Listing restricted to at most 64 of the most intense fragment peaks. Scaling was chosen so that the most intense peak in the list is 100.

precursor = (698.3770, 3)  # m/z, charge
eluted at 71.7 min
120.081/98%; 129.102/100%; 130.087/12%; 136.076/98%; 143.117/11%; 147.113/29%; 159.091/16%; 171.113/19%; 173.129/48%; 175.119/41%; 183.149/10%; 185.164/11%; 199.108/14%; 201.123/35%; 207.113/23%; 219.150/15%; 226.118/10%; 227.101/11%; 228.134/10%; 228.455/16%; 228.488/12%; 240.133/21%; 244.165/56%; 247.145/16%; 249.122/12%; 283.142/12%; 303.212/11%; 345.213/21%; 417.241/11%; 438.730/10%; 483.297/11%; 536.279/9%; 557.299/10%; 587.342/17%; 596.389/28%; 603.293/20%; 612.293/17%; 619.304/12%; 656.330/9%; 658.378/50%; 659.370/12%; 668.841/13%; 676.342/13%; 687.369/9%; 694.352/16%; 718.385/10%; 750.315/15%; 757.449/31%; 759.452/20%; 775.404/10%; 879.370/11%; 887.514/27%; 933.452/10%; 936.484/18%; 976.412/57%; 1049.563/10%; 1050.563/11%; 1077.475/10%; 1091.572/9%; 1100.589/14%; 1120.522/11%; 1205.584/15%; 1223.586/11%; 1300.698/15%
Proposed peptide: EKGLEHVTVDDLVAEITPK, high, 99%
Mods: none | Formula: C92H153N23O32 | Precursor error: +1.9 ppm | Share of listed intensity explained: 37% | Bond coverage: 11 of 18 | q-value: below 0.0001 | From protein: Transcription and mRNA export factor ENY2 (ENY2, Q9NPA8) | Position in protein: 56-74 | Protein's organism: Homo sapiens | Measured neutral mass: 2092.109 Da | Stretches of unproven order: E1-E5, T8-V9, E15-I16
What each peak is: 129.102 is y1-H2O | 130.087 is y1-NH3 | 147.113 is y1 | 240.133 is b2-H2O | 244.165 is y2 | 345.213 is y3 | 438.730 is b8-H2O 2+ | 557.299 is b5 | 587.342 is y5 | 603.293 is b11-H2O 2+ | 612.293 is b11 2+ | 658.378 is y6 | 668.841 is b12 2+ | 676.342 is b6-H2O | 694.352 is b6 | 718.385 is b13 2+ | 757.449 is y7 | 775.404 is b7-H2O | 1100.589 is y10 | 1205.584 is b11-H2O | 1223.586 is b11 | 1300.698 is y12
Probably co-isolated: RVINLYQMTPEMWEER, 3+, precursor 699.01. Ions: 175.119 is y1 | 596.389 is b5 | 759.452 is b6 | 879.370 is y6 | 887.514 is b7

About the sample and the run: The biological source of the sample is Homo sapiens. Protease for the digest: trypsin. Spectra were recorded on Orbitrap Exploris 480 using HCD fragmentation.